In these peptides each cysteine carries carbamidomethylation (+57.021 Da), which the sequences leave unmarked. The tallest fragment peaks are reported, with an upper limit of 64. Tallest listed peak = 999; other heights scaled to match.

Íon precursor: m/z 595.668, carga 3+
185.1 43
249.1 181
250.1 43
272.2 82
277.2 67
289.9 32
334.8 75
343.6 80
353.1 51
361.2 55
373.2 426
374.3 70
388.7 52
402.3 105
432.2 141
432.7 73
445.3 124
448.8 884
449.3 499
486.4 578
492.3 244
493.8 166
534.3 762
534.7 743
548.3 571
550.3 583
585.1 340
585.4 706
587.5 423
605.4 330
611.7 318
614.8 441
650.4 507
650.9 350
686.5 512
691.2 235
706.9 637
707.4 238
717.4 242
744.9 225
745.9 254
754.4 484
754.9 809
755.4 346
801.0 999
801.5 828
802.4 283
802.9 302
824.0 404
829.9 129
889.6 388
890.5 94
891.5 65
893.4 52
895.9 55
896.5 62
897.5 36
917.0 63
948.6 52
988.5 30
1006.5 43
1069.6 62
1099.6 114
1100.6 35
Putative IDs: {"AIPLHEVEPIEAITPR": "99%"}
Mods: none
Molecular formula: C81H133N21O24
Calculated monoisotopic mass: 1783.9832 Da
Explained intensity: 42%
Cleavages seen: 8 of 15
Stretches of unproven order: A1-I2, P3-E8, P15-R16
Fragment annotation: {"272.2": "y2", "373.2": "y3", "486.4": "y4", "686.5": "y6", "343.6": "y6^2+", "896.5": "y8", "448.8": "y8^2+", "801.0": "y14^2+", "534.7": "y14^3+", "185.1": "b2", "889.6": "b8", "445.3": "b8^2+", "493.8": "b9^2+", "1099.6": "b10", "550.3": "b10^2+", "614.8": "b11^2+", "650.4": "b12^2+", "706.9": "b13^2+", "374.3": "y3 iso1", "890.5": "b8 iso1", "897.5": "y8 iso1", "1100.6": "b10 iso1"}

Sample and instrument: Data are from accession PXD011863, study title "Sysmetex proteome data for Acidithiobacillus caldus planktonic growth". Sample source (organism): Acidithiobacillus caldus. Sample details: material: planktonic cells. For digestion, trypsin was used. The instrument was LTQ Orbitrap Elite. Expect fragment mass errors of up to 0.5 m/z.